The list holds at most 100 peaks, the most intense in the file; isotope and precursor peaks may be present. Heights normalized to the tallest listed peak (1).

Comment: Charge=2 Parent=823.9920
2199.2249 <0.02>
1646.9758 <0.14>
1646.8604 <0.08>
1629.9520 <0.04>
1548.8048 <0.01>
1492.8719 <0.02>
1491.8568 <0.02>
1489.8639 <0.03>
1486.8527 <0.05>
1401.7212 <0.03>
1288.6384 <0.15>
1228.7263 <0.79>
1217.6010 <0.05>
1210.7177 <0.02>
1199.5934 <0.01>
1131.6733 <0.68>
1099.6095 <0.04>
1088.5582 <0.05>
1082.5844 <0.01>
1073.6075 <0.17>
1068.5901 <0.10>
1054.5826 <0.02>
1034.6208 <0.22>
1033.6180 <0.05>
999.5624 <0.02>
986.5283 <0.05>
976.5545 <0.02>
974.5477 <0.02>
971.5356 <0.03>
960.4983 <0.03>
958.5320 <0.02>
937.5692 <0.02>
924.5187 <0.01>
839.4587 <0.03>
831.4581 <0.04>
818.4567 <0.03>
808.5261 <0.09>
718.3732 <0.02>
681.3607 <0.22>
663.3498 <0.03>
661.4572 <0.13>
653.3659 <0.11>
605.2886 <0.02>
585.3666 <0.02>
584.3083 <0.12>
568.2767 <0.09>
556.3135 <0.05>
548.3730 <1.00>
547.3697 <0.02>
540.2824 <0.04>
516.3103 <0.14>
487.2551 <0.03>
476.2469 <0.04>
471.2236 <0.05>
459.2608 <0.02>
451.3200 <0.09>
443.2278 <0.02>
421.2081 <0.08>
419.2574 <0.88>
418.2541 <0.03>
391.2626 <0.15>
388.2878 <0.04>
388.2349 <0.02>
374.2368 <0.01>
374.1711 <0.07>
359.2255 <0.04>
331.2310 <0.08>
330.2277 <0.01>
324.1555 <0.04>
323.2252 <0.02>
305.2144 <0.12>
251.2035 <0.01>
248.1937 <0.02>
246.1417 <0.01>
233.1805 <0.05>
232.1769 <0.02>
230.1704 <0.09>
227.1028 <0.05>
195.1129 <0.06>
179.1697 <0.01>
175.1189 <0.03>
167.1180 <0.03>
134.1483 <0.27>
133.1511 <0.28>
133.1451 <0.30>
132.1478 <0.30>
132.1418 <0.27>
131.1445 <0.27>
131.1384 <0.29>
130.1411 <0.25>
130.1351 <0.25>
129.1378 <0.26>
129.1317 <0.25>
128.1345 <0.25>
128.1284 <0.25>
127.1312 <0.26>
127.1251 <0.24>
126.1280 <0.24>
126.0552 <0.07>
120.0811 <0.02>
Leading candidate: [TMTpro]-NPPPEFLPK[TMTpro]
ID confidence: 0.99
Modified residues: a TMTpro tag on the N-terminus and a TMTpro tag on K9
Elemental formula: C66[13C]14H125N13[15N]4O19
Mass error: +0.3 ppm
Backbone bonds with an ion: 8 of 8
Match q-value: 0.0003
Stretches of unproven order: none
Assignments:
120.0811: immonium F
126.1280: reporter
127.1251: reporter
127.1312: reporter
128.1284: reporter
128.1345: reporter
129.1317: reporter
129.1378: reporter
130.1351: reporter
130.1411: reporter
131.1384: reporter
131.1445: reporter
132.1418: reporter
132.1478: reporter
133.1451: reporter
133.1511: reporter
134.1483: reporter
167.1180: internal PP-CO
195.1129: internal PP
227.1028: internal PE
305.2144: cleaved tag
324.1555: internal PPE
374.1711: internal PEF
391.2626: a1+
419.2574: b1+
421.2081: internal PPPE
451.3200: y1+
471.2236: internal PPEF
487.2551: internal PEFL
516.3103: b2+
548.3730: y2+
568.2767: internal PPPEF
584.3083: internal PPEFL
585.3666: a3+
661.4572: y3+
681.3607: internal PPPEFL
808.5261: y4+
839.4587: b5+
937.5692: y5+
958.5320: a6+
986.5283: b6+
1034.6208: y6+
1082.5844: b7-NH3+
1099.6095: b7+
1131.6733: y7+
1210.7177: y8-H2O+
1228.7263: y8+
1646.9758: p+

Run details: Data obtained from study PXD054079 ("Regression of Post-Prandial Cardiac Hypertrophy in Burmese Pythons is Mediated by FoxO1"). organism=Python bivittatus. Proteins were subjected to digestion with trypsin. Note that the instrument was Q Exactive HF-X. Processing: isotope clusters collapsed and converted to charge 1; other peaks left as measured.